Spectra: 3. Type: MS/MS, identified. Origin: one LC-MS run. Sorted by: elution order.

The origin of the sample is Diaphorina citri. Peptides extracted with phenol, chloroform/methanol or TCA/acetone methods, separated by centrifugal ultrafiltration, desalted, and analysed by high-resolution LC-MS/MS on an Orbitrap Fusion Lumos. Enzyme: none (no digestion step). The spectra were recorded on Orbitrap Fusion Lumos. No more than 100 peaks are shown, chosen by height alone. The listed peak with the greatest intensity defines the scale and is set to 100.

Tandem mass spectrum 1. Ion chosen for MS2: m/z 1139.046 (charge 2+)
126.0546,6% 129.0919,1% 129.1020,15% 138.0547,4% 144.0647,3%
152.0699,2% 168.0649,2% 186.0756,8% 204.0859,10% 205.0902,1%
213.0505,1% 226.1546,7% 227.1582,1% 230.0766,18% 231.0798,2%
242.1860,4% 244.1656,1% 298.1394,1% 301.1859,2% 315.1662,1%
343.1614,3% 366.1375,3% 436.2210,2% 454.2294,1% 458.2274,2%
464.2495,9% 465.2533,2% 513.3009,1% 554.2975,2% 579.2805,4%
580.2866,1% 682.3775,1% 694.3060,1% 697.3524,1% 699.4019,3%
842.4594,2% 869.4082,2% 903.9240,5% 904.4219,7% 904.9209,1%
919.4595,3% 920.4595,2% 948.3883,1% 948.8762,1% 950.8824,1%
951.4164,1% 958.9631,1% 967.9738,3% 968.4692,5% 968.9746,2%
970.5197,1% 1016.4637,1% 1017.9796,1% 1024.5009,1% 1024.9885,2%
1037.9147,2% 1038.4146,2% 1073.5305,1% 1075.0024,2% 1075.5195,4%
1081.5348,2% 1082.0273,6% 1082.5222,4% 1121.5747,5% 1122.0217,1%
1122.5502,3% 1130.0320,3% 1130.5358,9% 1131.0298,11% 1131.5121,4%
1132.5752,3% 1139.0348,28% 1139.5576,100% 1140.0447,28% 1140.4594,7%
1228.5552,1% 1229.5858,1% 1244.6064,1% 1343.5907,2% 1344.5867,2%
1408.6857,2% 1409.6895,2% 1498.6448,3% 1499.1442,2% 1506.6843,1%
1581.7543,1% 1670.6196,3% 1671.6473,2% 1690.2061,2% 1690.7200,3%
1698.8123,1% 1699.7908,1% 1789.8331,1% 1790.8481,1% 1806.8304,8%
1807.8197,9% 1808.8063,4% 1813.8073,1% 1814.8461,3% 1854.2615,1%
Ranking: {"DNLKPEGDFEGRPKDDYGPK": "firm"}
Share of listed intensity explained: 37%; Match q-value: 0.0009
Peak assignments:
y1-H2O: 129.1020
b2-NH3: 213.0505
y2-H2O: 226.1546
y2-H2O isotope: 227.1582
b2: 230.0766
b2 isotope: 231.0798
y2: 244.1656
y3: 301.1859
a3: 315.1662
b3: 343.1614
b4-NH3: 454.2294
y4: 464.2495
y4 isotope: 465.2533
y5: 579.2805
y5 isotope: 580.2866
y6: 694.3060
b6: 697.3524
b8: 869.4082
y16++: 903.9240
y16++ isotope: 904.4219
y16++ 2nd isotope: 904.9209
y8: 919.4595
y8 isotope: 920.4595
y17-H2O++: 958.9631
y17++: 967.9738
y17++ isotope: 968.4692
y17++ 2nd isotope: 968.9746
b9: 1016.4637
y18++: 1024.5009
y19++: 1081.5348
y19++ isotope: 1082.0273
y19++ 2nd isotope: 1082.5222
prec-H2O++: 1130.0320
prec-NH3++: 1130.5358
prec-NH3++ isotope: 1131.0298
y10: 1132.5752
y11-NH3: 1244.6064
y12: 1408.6857
y12 isotope: 1409.6895
y13-NH3: 1506.6843
b15: 1698.8123
y16-NH3: 1789.8331
y16-NH3 isotope: 1790.8481
y16: 1806.8304
y16 isotope: 1807.8197
b16: 1813.8073

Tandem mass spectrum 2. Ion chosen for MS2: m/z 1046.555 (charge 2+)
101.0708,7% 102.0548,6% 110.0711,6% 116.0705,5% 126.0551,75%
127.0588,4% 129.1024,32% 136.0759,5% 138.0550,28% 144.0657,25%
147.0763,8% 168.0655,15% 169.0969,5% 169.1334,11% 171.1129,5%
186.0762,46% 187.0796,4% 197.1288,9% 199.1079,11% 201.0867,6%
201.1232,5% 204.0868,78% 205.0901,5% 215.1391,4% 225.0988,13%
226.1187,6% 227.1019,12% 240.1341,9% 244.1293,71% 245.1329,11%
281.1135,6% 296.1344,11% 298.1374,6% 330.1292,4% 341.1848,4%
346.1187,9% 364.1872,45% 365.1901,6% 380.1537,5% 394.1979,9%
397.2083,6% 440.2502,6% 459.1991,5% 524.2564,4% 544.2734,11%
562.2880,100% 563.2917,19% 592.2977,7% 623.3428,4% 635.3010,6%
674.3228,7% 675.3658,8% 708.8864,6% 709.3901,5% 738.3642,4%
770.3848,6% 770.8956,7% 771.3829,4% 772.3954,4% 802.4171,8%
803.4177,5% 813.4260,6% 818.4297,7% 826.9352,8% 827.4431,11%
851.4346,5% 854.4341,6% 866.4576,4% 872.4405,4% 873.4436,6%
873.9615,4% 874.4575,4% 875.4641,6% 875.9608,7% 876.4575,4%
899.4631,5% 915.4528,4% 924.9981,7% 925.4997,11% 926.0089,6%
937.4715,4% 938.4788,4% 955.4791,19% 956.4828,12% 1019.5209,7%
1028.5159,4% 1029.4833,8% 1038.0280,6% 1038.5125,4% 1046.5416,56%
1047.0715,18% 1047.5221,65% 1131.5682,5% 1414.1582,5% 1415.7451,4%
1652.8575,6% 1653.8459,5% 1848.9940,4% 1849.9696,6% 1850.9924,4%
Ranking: {"SHAYSKKPPVTIDDLPVPQ": "firm"}
Share of listed intensity explained: 23%; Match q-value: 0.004; From protein: Uncharacterized protein LOC103524184 (LOC103524184, A0A1S3DT23); Location: 24-42
Peak assignments:
imm(Q): 101.0708
imm(H): 110.0711
imm(Y): 136.0759
y1: 147.0763
b2: 225.0988
y2-H2O: 226.1187
y2-NH3: 227.1019
y2: 244.1293
y2 isotope: 245.1329
b3: 296.1344
y4: 440.2502
b4: 459.1991
int. PPVTID: 623.3428
b6: 674.3228
b14++: 770.3848
b7: 802.4171
b7 isotope: 803.4177
b15-NH3++: 818.4297
b15++: 826.9352
b15++ isotope: 827.4431
b16-H2O++: 866.4576
b16++: 875.4641
b16++ isotope: 875.9608
b16++ 2nd isotope: 876.4575
b8: 899.4631
b17++: 924.9981
y17-H2O++: 925.4997
y17-H2O++ isotope: 926.0089
prec-NH3++: 1038.0280
b15: 1652.8575
b17: 1848.9940
y17-H2O: 1849.9696

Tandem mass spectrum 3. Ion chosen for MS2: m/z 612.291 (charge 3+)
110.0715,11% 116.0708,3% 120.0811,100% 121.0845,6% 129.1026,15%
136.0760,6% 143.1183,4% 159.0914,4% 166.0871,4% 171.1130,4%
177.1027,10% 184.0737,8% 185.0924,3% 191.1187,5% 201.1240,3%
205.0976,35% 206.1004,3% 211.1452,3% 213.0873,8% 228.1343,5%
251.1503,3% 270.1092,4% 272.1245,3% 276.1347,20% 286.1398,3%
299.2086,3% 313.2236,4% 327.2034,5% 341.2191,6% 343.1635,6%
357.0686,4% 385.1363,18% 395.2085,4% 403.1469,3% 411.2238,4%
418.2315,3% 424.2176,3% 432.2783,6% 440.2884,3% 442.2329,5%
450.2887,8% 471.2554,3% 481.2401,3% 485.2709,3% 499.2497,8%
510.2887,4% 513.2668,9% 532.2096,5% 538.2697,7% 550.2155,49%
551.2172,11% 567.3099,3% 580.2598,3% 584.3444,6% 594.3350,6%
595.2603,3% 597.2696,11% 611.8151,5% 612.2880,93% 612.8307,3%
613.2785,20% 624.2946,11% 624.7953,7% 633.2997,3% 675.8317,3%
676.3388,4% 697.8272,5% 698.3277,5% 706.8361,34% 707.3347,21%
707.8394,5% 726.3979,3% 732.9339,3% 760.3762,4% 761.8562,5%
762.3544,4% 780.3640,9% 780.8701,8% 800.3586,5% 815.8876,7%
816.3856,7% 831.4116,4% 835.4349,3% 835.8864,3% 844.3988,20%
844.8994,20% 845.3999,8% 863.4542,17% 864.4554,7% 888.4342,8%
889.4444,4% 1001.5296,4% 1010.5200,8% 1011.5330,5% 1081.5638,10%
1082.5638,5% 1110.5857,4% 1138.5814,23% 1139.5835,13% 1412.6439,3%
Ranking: {"FGAFPPRFDLHPDGDF": "firm"}
Share of listed intensity explained: 58%; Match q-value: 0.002; From protein: Myosin heavy chain, muscle-like (LOC103512418, A0A3Q0IZQ4); Location: 1213-1228
Peak assignments:
imm(H): 110.0715
imm(F): 120.0811
imm(F) isotope: 121.0845
y1: 166.0871
a2: 177.1027
int. PD-CO: 185.0924
b2: 205.0976
b2 isotope: 206.1004
int. PD: 213.0873
int. LH: 251.1503
int. PDG: 270.1092
b3: 276.1347
int. PDGD: 385.1363
y5-H2O: 532.2096
y5: 550.2155
y5 isotope: 551.2172
prec+++: 612.2880
y12-H2O++: 697.8272
y12-H2O++ isotope: 698.3277
y12++: 706.8361
y12++ isotope: 707.3347
y12++ 2nd isotope: 707.8394
int. PPRFDL: 726.3979
y13++: 780.3640
y13++ isotope: 780.8701
y7: 800.3586
y14++: 815.8876
y14++ isotope: 816.3856
y15-NH3++: 835.8864
y15++: 844.3988
y15++ isotope: 844.8994
y15++ 2nd isotope: 845.3999
y12: 1412.6439